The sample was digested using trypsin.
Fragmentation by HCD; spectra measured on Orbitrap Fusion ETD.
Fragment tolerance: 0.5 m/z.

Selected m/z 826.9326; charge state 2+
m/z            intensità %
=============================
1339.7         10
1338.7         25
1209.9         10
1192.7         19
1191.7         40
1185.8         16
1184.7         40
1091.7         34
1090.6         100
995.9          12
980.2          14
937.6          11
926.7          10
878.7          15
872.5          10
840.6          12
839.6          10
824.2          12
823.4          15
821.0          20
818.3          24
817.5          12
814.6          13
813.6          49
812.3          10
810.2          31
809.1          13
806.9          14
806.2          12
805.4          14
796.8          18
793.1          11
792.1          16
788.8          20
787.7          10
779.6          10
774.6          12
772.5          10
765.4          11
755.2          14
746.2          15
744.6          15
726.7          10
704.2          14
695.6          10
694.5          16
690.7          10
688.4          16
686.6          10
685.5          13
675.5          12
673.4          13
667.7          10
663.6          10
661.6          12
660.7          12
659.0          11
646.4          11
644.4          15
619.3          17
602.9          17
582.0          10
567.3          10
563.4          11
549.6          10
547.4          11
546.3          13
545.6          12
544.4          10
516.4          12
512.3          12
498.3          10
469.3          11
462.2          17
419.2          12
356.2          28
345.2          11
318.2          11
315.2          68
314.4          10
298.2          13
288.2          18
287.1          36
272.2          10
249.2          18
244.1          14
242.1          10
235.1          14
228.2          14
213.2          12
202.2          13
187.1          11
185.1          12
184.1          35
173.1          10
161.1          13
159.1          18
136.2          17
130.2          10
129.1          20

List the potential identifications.
(carb)-TGLFTPDLAFEATVK
Estimated probability: 85%

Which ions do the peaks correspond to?
- b2-H2O, 184.1
- b2, 202.2
- y2-H2O, 228.2
- a3, 287.1
- b3, 315.2
- b4, 462.2
- b5, 563.4
- y6, 694.5
- y7, 765.4
- y8, 878.7
- y10, 1090.6
- y10 M+1, 1091.7
- y11, 1191.7
- y11 M+1, 1192.7
- y12, 1338.7
- y12 M+1, 1339.7

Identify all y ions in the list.
y6, y7, y8, y10, y11 and y12.

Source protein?
Isoform 3 of Dynamin-1 (Dnm1, P39053-3), residues 400 to 414; number of other genes with the same peptide: 1.